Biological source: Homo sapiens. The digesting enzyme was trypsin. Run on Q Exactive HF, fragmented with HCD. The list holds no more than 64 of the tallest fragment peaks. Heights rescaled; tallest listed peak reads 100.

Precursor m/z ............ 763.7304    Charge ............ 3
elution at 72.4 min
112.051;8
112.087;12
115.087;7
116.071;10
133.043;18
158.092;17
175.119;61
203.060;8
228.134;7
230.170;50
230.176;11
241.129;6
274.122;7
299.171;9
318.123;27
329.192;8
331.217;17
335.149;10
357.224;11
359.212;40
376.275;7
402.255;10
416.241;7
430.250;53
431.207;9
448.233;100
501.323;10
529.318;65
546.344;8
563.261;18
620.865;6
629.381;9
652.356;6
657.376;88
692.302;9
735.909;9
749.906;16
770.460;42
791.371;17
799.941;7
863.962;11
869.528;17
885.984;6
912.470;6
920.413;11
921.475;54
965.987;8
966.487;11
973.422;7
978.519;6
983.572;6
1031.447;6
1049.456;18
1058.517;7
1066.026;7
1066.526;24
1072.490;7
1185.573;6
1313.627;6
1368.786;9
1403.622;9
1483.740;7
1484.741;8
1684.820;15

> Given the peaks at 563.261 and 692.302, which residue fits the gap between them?
The gap comes to 129.041. The residue that fits is glutamate (E), residue mass 129.043.

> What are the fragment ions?
m/z 175.119: y1
m/z 335.149: y2
m/z 448.233: y3
m/z 563.261: y4
m/z 692.302: y5
m/z 791.371: y6
m/z 920.413: y7
m/z 1049.456: y8
m/z 965.987: y16^2
m/z 359.212: b1
m/z 430.250: b2
m/z 529.318: b3
m/z 657.376: b4
m/z 770.460: b5
m/z 869.528: b6
m/z 983.572: b7
m/z 620.865: b9^2
m/z 749.906: b11^2
m/z 863.962: b13^2
m/z 921.475: b14^2
m/z 158.092: y1-NH3
m/z 318.123: y2-NH3
m/z 431.207: y3-NH3
m/z 1031.447: y8-H2O
m/z 1403.622: y11-NH3
m/z 912.470: b14-H2O^2
m/z 331.217: a1
m/z 402.255: a2
m/z 501.323: a3
m/z 629.381: a4
m/z 228.134: internal-VQ
m/z 274.122: internal-LC(+57.02)
m/z 299.171: internal-AVQ
m/z 112.087: immonium R-NH3
m/z 133.043: immonium C(cam)
m/z 230.170: whole tag
m/z 966.487: y16^2 isotope

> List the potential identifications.
(+229.16)-EAVQLVNTREEVEDLC(+57.02)R 99%

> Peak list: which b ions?
b1, b2, b3, b4, b5, b6, b7, b9, b11, b13 and b14.

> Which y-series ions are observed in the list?
y1, y2, y3, y4, y5, y6, y7, y8 and y16.

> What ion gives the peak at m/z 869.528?
What appears at m/z 869.528 is b6, namely the first 6 residues (EAVQLV), charge 1+.